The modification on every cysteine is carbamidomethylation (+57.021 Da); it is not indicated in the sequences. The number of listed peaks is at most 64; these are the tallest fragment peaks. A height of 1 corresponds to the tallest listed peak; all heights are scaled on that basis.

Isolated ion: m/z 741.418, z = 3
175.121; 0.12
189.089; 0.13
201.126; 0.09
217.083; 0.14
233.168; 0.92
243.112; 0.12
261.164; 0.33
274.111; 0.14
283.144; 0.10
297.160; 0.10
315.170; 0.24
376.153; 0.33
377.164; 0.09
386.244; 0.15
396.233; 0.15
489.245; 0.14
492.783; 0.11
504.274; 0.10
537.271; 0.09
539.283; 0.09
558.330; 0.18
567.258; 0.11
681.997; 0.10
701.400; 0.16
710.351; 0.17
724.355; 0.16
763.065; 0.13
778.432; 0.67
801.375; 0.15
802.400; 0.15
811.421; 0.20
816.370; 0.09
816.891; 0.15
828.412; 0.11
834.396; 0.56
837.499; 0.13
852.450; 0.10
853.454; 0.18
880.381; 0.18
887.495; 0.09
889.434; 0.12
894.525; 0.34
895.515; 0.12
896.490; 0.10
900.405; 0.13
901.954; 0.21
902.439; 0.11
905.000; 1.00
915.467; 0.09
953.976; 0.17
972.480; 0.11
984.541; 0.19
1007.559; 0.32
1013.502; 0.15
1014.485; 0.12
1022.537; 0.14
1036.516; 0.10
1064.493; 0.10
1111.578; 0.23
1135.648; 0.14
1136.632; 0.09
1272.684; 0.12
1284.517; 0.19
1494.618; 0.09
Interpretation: GSIGVPGVPGEHGAIGPPGLQGIR (90%)
Modified residues: none; Elemental formula: C98H160N30O29; Monoisotopic mass: 2221.1967 Da; Intensity explained: 27%; Cleavages seen: 8 of 23; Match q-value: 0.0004; Observed mass: 2221.232 Da
Labelled peaks: 175.121 y1 | 297.160 b4-H2O | 315.170 b4 | 396.233 b5-H2O | 537.271 internal PGVPGE | 701.400 y14^2 | 778.432 y16^2 | 837.499 y8 | 894.525 y9 | 896.490 y19-NH3^2 | 905.000 y19^2 | 1135.648 y12

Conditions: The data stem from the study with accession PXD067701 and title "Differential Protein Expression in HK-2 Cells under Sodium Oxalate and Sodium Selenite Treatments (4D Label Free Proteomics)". Source species: Homo sapiens. The protease used was trypsin. The spectra come from Q Exactive, and fragmentation was by HCD.